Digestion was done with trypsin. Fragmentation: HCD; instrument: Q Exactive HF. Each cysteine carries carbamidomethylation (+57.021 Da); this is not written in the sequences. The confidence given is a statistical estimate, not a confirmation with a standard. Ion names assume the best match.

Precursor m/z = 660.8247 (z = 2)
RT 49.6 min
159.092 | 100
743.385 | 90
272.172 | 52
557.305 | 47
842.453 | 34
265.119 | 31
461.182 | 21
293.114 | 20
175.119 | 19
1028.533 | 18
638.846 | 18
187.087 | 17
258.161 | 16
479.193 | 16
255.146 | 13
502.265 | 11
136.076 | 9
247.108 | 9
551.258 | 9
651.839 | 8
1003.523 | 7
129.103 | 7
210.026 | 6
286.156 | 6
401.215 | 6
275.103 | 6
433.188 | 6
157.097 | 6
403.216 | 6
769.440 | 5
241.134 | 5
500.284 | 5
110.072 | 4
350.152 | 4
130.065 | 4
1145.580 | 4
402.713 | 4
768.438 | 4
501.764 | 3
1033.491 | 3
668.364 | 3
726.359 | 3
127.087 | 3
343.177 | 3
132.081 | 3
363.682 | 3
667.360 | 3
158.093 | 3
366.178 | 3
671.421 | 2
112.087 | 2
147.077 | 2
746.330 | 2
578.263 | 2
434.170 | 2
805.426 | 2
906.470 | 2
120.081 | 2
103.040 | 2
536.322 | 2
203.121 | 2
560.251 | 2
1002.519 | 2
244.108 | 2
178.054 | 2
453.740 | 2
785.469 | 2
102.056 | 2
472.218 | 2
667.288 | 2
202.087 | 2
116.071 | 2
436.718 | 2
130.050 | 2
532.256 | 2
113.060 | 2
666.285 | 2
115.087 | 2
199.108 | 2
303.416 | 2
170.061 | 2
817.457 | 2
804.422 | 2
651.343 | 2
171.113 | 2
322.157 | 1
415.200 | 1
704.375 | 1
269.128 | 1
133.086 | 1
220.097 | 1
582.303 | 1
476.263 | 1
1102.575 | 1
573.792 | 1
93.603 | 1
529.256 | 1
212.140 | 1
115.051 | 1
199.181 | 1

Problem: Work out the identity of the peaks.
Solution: 175.119 y1; 272.172 y2; 401.215 y3; 500.284 y4; 557.305 y5; 743.385 y6; 842.453 y7; 1028.533 y8; 293.114 b2; 479.193 b3; 578.263 b4; 158.093 y1-NH3; 255.146 y2-NH3; 726.359 y6-NH3; 363.682 y6-NH3^2; 275.103 b2-H2O; 461.182 b3-H2O; 560.251 b4-H2O; 746.330 b5-H2O; 102.056 a1; 265.119 a2; 129.103 internal GV-CO; 157.097 internal GV; 244.108 internal WG; 258.161 internal WV-CO; 286.156 internal WV; 322.157 internal YW-CO; 343.177 internal VWG; 350.152 internal YW; 472.218 internal WGVE; 529.256 internal WVWG; 112.087 immonium R-NH3; 136.076 immonium Y; 159.092 immonium W

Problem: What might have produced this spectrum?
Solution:
1. EYWVWGVEPR (0.99)

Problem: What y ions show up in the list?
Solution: y1, y2, y3, y4, y5, y6, y7 and y8.